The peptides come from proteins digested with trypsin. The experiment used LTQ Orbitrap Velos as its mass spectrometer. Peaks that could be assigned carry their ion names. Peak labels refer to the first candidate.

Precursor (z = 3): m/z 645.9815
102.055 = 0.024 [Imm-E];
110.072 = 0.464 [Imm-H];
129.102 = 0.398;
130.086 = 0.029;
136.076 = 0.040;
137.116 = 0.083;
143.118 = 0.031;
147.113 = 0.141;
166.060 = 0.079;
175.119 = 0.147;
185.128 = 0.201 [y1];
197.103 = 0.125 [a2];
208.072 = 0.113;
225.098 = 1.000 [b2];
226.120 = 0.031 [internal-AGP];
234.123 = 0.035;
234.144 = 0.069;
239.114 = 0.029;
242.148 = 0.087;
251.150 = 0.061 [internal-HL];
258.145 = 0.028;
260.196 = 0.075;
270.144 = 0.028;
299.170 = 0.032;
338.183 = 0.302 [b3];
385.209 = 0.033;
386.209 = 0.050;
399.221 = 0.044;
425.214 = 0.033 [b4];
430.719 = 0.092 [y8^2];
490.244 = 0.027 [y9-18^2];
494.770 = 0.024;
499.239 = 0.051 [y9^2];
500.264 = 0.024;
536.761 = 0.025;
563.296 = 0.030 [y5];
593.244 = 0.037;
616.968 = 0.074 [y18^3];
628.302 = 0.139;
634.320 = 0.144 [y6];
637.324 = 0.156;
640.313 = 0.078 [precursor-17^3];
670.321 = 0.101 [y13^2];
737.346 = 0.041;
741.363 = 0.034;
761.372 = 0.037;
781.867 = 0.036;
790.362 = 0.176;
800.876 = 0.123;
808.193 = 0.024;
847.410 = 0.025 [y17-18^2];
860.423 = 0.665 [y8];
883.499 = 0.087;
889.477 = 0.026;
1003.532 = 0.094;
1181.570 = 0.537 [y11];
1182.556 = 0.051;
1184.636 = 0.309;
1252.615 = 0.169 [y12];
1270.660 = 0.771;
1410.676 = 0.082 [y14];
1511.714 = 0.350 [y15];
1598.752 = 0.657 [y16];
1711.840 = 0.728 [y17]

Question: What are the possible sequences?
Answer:
- SHLSTASAPSHPEAGPSHR(+10.01): 0.99